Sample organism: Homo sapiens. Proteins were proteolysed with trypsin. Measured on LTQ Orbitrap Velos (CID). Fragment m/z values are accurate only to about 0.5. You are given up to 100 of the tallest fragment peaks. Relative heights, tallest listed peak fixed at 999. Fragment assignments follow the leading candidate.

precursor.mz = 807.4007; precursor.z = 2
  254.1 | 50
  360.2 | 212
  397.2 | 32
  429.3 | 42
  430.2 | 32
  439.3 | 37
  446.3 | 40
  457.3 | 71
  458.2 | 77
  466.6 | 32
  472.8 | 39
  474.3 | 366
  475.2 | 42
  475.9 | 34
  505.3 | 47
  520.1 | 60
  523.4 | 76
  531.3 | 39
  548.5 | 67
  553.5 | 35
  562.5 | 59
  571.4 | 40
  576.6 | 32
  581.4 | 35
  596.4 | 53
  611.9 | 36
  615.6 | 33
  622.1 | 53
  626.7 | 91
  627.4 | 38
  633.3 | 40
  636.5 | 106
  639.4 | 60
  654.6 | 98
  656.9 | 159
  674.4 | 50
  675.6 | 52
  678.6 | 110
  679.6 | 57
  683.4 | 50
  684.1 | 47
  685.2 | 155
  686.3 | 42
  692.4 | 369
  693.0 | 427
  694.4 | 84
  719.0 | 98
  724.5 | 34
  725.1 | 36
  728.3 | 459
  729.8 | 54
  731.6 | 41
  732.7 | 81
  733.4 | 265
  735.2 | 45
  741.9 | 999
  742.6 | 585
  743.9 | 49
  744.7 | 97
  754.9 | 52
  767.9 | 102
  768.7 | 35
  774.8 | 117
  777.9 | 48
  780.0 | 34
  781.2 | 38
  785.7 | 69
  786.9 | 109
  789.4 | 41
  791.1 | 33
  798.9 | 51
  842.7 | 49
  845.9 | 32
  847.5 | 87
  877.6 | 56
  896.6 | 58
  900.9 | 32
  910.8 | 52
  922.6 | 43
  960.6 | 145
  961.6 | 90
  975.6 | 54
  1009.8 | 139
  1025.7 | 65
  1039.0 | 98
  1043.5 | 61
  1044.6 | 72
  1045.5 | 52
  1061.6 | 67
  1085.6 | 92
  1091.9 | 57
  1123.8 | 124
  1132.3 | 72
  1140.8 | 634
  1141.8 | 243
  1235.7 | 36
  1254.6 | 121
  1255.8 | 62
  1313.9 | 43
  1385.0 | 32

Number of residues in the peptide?
14 residues long.

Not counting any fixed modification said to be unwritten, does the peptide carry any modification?
No modifications to list.

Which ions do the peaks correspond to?
439.3 [y4]; 654.6 [y6]; 896.6 [y8]; 1140.8 [y10]; 1254.6 [y11]; 360.2 [b3]; 474.3 [b4]; 571.4 [b5]; 847.5 [b7]; 960.6 [b8]; 1061.6 [b9]; 656.9 [b11^2+]; 741.9 [b13^2+]; 636.5 [y6-H2O]; 1025.7 [y9-H2O]; 1123.8 [y10-NH3]; 457.3 [b4-NH3]; 1044.6 [b9-NH3]; 446.3 [a4]; 692.4 [b12^2+ or y12-H2O^2+]; 475.2 [b4 M+1]; 961.6 [b8 M+1]; 1045.5 [b9-NH3 M+1]; 1141.8 [y10 M+1]; 1255.8 [y11 M+1]

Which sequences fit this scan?
1. DPFNPFELTNHAVL: 99%

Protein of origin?
Dipeptidyl peptidase 1 (CTSC, P53634), residues 395 to 408.

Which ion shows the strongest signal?
It is b13^2+ at m/z 741.9: the first 13 residues (DPFNPFELTNHAV), charge 2+.